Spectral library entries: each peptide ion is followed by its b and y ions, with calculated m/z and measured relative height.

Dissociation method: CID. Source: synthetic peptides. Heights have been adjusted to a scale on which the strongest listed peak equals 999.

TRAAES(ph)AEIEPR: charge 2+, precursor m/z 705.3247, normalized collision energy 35
258.1561 40 b2
272.1717 999 y2
329.1932 30 b3
357.6927 10 y6++
384.1578 30 b7++
400.2303 40 b4
401.2143 230 y3
505.2212 20 b9++
514.2984 260 y4
529.2729 200 b5
541.2317 30 y9++
618.2688 50 b11++
643.3409 90 y5
654.8008 30 y11++
696.2712 400 b6
714.3781 210 y6
767.3083 10 b7
881.3765 80 y7
896.3510 110 b8
1009.4350 260 b9
1010.4190 110 y8
1081.4562 30 y9
1138.4777 519 b10
1152.4933 60 y10
1235.5304 30 b11

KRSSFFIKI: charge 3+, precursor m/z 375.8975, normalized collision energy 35
132.1019 191 y1
260.1969 383 y2
285.2033 42 b2
303.6715 128 b5++
334.2125 85 y5++
373.2809 42 y3
433.7478 149 b7++
497.7953 999 b8++
499.2951 446 y8++
520.3494 510 y4
606.3358 42 b5
667.4178 42 y5
753.4042 42 b6
866.4883 128 b7

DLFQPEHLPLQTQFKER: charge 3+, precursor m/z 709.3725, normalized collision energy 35
229.1183 30 b2
304.1616 20 y2
376.1867 70 b3
432.2565 10 y3
468.7485 20 y7++
504.2453 20 b4
573.8170 60 y9++
579.3250 110 y4
595.8138 30 b10++
630.3589 40 y10++
659.8431 20 b11++
698.8884 40 y11++
763.4097 10 y12++
808.4312 50 y6
811.9361 999 y13++
847.9305 10 b14++
867.3995 220 b7
875.9654 60 y14++
936.4897 10 y7
949.4996 160 y15++
976.4993 80 b16++
980.4836 50 b8
1077.5364 10 b9
1146.6266 80 y9

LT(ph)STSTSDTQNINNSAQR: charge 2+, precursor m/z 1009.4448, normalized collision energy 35
303.1775 30 y2
374.2146 80 y3
461.2467 230 y4
483.1851 30 b4
570.2171 10 b5
573.2865 80 y10++
575.2896 210 y5
671.2648 40 b6
689.3325 999 y6
724.8398 20 y13++
758.2968 10 b7
768.3558 30 y14++
802.4166 250 y7
818.8797 70 y15++
862.3957 140 y16++
873.3237 100 b8
916.4595 490 y8
952.9027 260 y17++
974.3714 50 b9
1044.5181 190 y9
1102.4299 40 b10
1145.5658 350 y10
1216.4729 60 b11
1260.5928 210 y11
1329.5570 160 b12
1347.6248 280 y12
1443.5999 60 b13
1448.6724 130 y13
1535.7045 170 y14
1557.6428 40 b14
1636.7521 20 y15
1644.6749 40 b15
1715.7120 10 b16
1843.7705 50 b17

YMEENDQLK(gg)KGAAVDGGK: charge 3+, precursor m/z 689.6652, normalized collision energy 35
261.1557 100 y3
295.1111 80 b2
376.1827 60 y4
401.7245 60 y9++
424.1537 30 b3
475.2511 30 y5
522.7935 70 y10++
546.2882 70 y6
553.1963 40 b4
579.3355 20 y11++
617.3253 80 y7
633.2770 40 b9++
643.3647 130 y12++
667.2392 50 b5
674.3468 140 y8
700.8782 50 y13++
725.8352 40 b11++
757.8997 180 y14++
761.3538 40 b12++
782.2662 30 b6
796.8723 50 b13++
802.4418 40 y9
822.4210 300 y15++
846.4065 70 b14++
886.9423 999 y16++
903.9200 110 b15++
910.3247 20 b7
932.4307 10 b16++
952.4625 60 y17++
1265.5466 30 b9

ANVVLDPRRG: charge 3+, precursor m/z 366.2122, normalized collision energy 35
186.0873 60 b2
243.1508 999 y4++
285.1557 60 b3
357.2063 160 y6++
384.2242 20 b4
406.7405 210 y7++
456.2747 240 y8++
513.2961 20 y9++
612.3351 170 b6

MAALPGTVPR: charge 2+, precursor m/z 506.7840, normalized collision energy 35
175.1190 20 y1
203.0849 40 b2
272.1717 30 y2
274.1220 210 b3
313.6847 30 y6++
370.2267 20 y7++
371.2401 20 y3
387.2061 410 b4
405.7452 10 y8++
472.2878 10 y4
484.2588 20 b5
529.3093 20 y5
626.3621 999 y6
739.4461 50 y7
741.3964 20 b8
810.4832 90 y8
881.5203 20 y9

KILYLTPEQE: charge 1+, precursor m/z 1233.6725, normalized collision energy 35
355.2704 28 b3
502.2144 444 y4
518.3337 55 b4
603.2620 361 y5
631.4178 180 b5
716.3461 125 y6
732.4655 999 b6
829.5182 28 b7
879.4094 69 y7
958.5608 180 b8
992.4935 55 y8
1086.6194 153 b9
1105.5775 139 y9

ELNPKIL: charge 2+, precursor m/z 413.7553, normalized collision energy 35
132.1019 227 y1
243.1339 113 b2
245.1860 93 y2
292.6920 165 y5++
348.2080 31 b6++
357.1768 103 b3
373.2809 144 y3
470.3337 999 y4
582.3246 21 b5
584.3766 330 y5
695.4086 103 b6

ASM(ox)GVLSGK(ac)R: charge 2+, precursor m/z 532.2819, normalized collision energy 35
175.1190 40 y1
301.6847 10 y5++
306.1118 20 b3
345.2245 60 y2
363.1333 50 b4
402.2459 350 y3
445.2260 60 b9++
453.2473 430 y8++
462.2017 330 b5
489.2780 699 y4
496.7633 120 y9++
575.2858 200 b6
602.3621 999 y5
662.3178 140 b7
701.4304 100 y6
719.3392 50 b8
758.4519 290 y7
889.4448 60 b9
905.4873 30 y8

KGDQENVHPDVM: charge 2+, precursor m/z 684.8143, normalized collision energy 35
249.1267 30 y2
301.1506 30 b3
454.7147 80 b8++
461.2065 370 y4
503.2411 20 b9++
534.7426 40 y9++
558.2518 20 b5
560.7545 809 b10++
598.2654 80 y5
610.2888 699 b11++
697.3338 20 y6
771.3632 140 b7
811.3767 30 y7
908.4221 999 b8
940.4193 10 y8
1068.4779 30 y9
1183.5048 10 y10
1240.5262 60 y11

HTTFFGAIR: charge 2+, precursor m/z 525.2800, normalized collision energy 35
175.1190 50 y1
239.1139 330 b2
288.2030 20 y2
340.1616 20 b3
359.2401 10 y3
416.2616 90 y4
456.7505 40 y8++
487.2299 60 b4
563.3300 110 y5
634.2984 40 b5
691.3198 10 b6
710.3984 250 y6
762.3569 30 b7
811.4461 999 y7
875.4410 40 b8
912.4938 450 y8

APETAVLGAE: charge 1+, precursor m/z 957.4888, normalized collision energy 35
298.1397 10 b3
399.1874 50 b4
470.2245 110 b5
488.2715 30 y5
559.3086 20 y6
569.2930 360 b6
660.3563 40 y7
682.3770 539 b7
739.3985 380 b8
789.3989 20 y8
810.4356 999 b9
886.4517 20 y9

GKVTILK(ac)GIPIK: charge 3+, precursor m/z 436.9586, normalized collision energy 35
147.1128 40 y1
179.1284 20 y3++
186.1237 100 b2
235.6705 30 y4++
260.1969 20 y2
285.1921 20 b3
306.7076 140 b6++
349.2340 330 y6++
357.2496 480 y3
386.2398 70 b4
391.7604 909 b7++
405.7760 579 y7++
420.2711 50 b8++
462.3181 290 y8++
470.3337 80 y4
476.8131 280 b9++
499.3239 310 b5
512.8419 50 y9++
525.3395 30 b10++
527.3552 999 y5
562.3761 70 y10++
581.8815 130 b11++
612.4079 120 b6
697.4607 240 y6
782.5134 30 b7
810.5447 30 y7
839.5349 30 b8
952.6190 10 b9